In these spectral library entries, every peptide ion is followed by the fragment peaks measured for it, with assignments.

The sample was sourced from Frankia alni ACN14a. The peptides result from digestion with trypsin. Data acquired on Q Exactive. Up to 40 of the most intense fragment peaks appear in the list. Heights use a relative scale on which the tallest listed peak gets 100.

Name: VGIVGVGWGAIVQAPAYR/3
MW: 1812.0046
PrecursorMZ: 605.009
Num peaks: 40
129.102 11 a2
130.065 25
136.076 12 imm(Y)
157.134 12
159.092 16 imm(W)
169.097 10 int(AP)
175.119 31 y1
185.165 29 int(IV-28)
201.123 29
213.160 16 int(IV)
228.134 21 int(VQ)
229.118 24
244.111 10
253.640 28 y4^2
270.181 28 b3
284.124 12
344.181 12
398.278 10 a5
426.271 14 b5
489.245 18 y4-17
503.284 18
506.272 100 y4
577.310 77 y5
616.371 14
667.382 26
678.881 14
687.380 13
688.340 20 y6-17
705.368 100 y6
774.432 21
780.467 14
804.437 68 y7
825.462 10 b9
878.487 10 b10-18
896.499 26 b10
909.508 27
917.517 21 y8
1009.588 11 b11
1010.516 10
1045.579 18 y10
Estimated probability: 99%

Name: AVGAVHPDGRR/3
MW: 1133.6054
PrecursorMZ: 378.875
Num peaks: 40
86.097 7
110.072 41 imm(H)
112.088 4 imm(R-17)
143.118 100 a2
149.023 2
150.066 3
157.109 3 y1-18
166.061 3
171.113 21 b2
175.119 29 y1
194.625 10 y3^2
209.140 3 int(VH-28)
228.135 7 b3
232.141 4
237.135 6 int(VH)
300.664 9 y5^2
337.198 15
351.678 2
360.187 5 y6-18^2
360.683 8 y6-17^2
365.193 13 int(GAVH)
369.193 14 y6^2
371.215 3 y3-17
388.242 10 y3
418.730 4 y7^2
426.211 4 int(PDGR)
454.248 5 y8^2
465.245 3
473.752 12 y9-18^2
474.248 17 y9-17^2
482.757 94 y9^2
511.268 7
532.292 4 y10^2
540.292 4
577.275 6
582.310 24 y5-18
583.301 14 y5-17
600.321 6 y5
790.401 3
808.412 3
Estimated probability: 99%

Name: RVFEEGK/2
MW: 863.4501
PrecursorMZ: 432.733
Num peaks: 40
70.066 40
73.048 27
84.081 59 imm(K-17)
91.058 65
98.985 100
102.055 25 imm(E)
104.053 18
112.087 17 imm(R-17)
129.102 85 y1-18
130.086 42 y1-17
136.076 48
147.113 44 y1
175.119 72
186.124 24 y2-18
187.108 13 y2-17
204.134 89 y2
208.953 23
210.950 41
315.166 17 y3-18
333.176 14 y3
344.976 37
345.977 71
346.974 52
361.026 20
362.026 27
363.024 12
403.245 12 b3
415.037 25
415.192 25
416.036 29
417.035 29
424.221 21 precursor-17^2
480.266 16
504.290 13 a4
515.288 16
532.287 45 b4
533.772 24
633.337 26 a5
661.332 31 b5
718.350 15 b6
Estimated probability: 99%